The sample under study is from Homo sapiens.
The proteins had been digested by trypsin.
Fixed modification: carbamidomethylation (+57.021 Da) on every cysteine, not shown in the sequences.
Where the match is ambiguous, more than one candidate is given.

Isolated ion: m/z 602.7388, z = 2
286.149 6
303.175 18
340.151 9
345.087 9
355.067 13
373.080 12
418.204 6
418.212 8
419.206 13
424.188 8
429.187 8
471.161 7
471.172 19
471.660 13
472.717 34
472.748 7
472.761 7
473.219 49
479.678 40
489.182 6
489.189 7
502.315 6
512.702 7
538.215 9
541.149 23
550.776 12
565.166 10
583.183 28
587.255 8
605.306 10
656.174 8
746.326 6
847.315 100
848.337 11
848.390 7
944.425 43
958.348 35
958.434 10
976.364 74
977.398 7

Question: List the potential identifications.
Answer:
* EVEY(ph)WDQR [99%]

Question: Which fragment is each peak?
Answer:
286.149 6 y2-NH3
303.175 18 y2
340.151 9 b3-H2O
345.087 9 EY(ph)-CO internal
355.067 13 EY(ph)-H2O internal
373.080 12 EY(ph) internal
418.204 6 y3
418.212 8 ?
419.206 13 ?
424.188 8 ?
429.187 8 ?
471.161 7 ?
471.172 19 ?
471.660 13 ?
472.717 34 ?
472.748 7 ?
472.761 7 ?
473.219 49 ?
479.678 40 y6-H2O++
489.182 6 ?
489.189 7 ?
502.315 6 ?
512.702 7 ?
538.215 9 y7++
541.149 23 ?
550.776 12 ?
565.166 10 ?
583.183 28 b4-H2O
587.255 8 y4-NH3
605.306 10 ?
656.174 8 ?
746.326 6 ?
847.315 100 y5
848.337 11 ?
848.390 7 ?
944.425 43 ?
958.348 35 y6-H2O
958.434 10 ?
976.364 74 y6
977.398 7 ?

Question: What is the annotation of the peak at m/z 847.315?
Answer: m/z: 847.315 | Ion: y5 | Description: the last 5 residues (YWDQR), charge 1+

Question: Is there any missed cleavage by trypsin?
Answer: No, none.